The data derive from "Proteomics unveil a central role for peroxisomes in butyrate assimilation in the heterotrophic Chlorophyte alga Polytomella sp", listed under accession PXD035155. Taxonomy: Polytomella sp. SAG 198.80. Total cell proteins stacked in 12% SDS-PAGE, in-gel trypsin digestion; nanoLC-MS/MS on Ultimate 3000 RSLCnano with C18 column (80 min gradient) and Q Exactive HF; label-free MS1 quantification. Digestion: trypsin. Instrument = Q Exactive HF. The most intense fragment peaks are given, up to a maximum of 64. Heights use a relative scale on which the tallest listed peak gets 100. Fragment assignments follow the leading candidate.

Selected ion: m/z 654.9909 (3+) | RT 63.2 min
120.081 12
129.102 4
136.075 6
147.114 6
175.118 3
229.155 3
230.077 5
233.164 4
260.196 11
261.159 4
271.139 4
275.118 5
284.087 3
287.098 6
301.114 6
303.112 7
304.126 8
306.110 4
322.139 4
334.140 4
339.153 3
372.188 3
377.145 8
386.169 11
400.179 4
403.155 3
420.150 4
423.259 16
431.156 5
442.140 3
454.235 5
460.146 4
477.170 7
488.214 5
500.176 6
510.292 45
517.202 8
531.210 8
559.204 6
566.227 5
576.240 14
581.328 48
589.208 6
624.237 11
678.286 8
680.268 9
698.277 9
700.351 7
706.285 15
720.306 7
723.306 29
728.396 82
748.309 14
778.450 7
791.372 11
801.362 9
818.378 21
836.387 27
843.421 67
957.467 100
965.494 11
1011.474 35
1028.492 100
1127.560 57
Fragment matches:
120.081 → immonium F
129.102 → a_2
136.075 → immonium Y
147.114 → y_1
230.077 → internal-ND
233.164 → internal-FL-28
260.196 → y_2
261.159 → internal-FL
271.139 → b_3
287.098 → internal-GND
301.114 → internal-AND
304.126 → internal-ASY-18
306.110 → internal-DW(kyn)
322.139 → internal-ASY
334.140 → internal-DFA
377.145 → internal-NDF
386.169 → b_4
400.179 → internal-VAND
420.150 → internal-NDW(kyn)
423.259 → y_3
477.170 → internal-GNDW(kyn)
510.292 → y_4
576.240 → b_5
581.328 → y_5
706.285 → b_6-17
723.306 → b_6
728.396 → y_6
818.378 → b_7-18
836.387 → b_7
843.421 → y_7
957.467 → y_8
1011.474 → y_9-17
1028.492 → y_9
1127.560 → y_10
Likeliest peptide: VGNDW(kyn)FLVANDFASYLK (probable)
Formula: C92H131N21O27
Error: -0.7 ppm
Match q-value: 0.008
Residues the ladder does not order: V1-N3